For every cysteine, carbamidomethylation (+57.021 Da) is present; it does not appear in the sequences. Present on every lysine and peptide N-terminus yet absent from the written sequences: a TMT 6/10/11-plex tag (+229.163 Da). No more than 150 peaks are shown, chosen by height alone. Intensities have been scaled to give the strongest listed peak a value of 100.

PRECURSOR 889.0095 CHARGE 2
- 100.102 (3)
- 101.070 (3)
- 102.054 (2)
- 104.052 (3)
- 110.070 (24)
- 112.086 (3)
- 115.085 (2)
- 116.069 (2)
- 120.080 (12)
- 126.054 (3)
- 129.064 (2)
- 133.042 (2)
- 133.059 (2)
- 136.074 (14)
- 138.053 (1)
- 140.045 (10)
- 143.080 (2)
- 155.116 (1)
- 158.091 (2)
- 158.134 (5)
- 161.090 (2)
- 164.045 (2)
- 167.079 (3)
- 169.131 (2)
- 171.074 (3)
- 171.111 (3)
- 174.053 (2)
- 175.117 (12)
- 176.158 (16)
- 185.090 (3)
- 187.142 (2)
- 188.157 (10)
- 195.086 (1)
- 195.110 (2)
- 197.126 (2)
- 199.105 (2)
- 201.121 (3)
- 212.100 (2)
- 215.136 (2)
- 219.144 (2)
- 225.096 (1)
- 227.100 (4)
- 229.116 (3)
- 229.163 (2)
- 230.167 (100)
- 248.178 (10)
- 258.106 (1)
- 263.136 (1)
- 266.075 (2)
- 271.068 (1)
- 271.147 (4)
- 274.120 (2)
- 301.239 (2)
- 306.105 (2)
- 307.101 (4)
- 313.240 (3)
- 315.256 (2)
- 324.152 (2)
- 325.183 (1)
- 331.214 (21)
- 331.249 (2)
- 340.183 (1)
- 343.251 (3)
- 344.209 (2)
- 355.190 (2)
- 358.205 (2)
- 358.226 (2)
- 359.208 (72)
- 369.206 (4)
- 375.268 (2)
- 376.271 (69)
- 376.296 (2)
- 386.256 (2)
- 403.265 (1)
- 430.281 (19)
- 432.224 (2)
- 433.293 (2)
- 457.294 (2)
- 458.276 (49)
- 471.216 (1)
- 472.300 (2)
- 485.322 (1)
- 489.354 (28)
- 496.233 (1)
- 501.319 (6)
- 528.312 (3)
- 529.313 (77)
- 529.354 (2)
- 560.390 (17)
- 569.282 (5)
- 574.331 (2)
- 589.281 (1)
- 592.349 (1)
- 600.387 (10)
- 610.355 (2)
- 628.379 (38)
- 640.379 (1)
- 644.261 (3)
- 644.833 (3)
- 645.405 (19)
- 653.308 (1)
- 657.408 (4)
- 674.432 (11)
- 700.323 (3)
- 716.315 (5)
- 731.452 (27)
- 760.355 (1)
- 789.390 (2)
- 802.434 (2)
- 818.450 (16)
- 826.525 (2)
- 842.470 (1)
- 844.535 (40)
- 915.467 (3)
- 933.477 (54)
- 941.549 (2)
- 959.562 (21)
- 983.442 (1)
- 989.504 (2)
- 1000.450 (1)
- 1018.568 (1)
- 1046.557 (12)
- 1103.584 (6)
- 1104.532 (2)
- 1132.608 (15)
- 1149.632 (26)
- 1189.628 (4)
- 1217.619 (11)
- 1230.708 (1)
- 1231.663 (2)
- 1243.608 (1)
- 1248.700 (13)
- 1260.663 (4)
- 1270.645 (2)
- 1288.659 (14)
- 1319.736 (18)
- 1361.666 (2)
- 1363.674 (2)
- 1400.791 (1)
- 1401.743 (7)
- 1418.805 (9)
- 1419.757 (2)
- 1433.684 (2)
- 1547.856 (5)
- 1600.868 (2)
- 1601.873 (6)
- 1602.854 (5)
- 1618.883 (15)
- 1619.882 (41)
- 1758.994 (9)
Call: EVAVW[Trp->Kynurenin]DLGNALK
Assignment confidence: strong, 90%
Mods: oxidation to kynurenine on W5
Elemental formula: C75[13C]8H135N17[15N]2O23
Calculated mass: 1776.0187 Da
Share of listed intensity explained: 68%
Protein: Coronin (NEMVEDRAFT_v1g206544, A7S473)
Position in protein: 251-262
Protein's organism: Nematostella vectensis
Observed mass: 1776.004 Da
Stretches of unproven order: none
Annotation: 102.05 = immonium E, 171.11 = internal VA, 201.12 = internal DL-CO, 229.12 = internal DL, 230.17 = cleaved tag, 306.11 = internal W[Trp->Kynurenin]D, 331.21 = a(1), 359.21 = b(1), 376.27 = y(1), 430.28 = a(2), 458.28 = b(2), 489.35 = y(2), 501.32 = a(3), 529.31 = b(3), 560.39 = y(3), 600.39 = a(4), 628.38 = b(4), 657.41 = y(4)-NH3, 674.43 = y(4), 731.45 = y(5), 818.45 = b(5), 844.54 = y(6), 915.47 = b(6)-H2O, 933.48 = b(6), 941.55 = y(7)-H2O, 959.56 = y(7), 1018.57 = a(7), 1046.56 = b(7), 1103.58 = b(8), 1132.61 = y(8)-NH3, 1149.63 = y(8), 1189.63 = a(9), 1217.62 = b(9), 1231.66 = y(9)-NH3, 1248.70 = y(9), 1260.66 = a(10), 1270.65 = b(10)-H2O, 1288.66 = b(10), 1319.74 = y(10), 1400.79 = y(11)-H2O, 1401.74 = b(11), 1418.81 = y(11)

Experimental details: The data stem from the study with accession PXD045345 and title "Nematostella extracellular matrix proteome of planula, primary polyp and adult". Organism: Nematostella vectensis. The sample: material: decellularized mesoglea (extracellular matrix). enzyme=trypsin. Mass spectrometer: Q Exactive.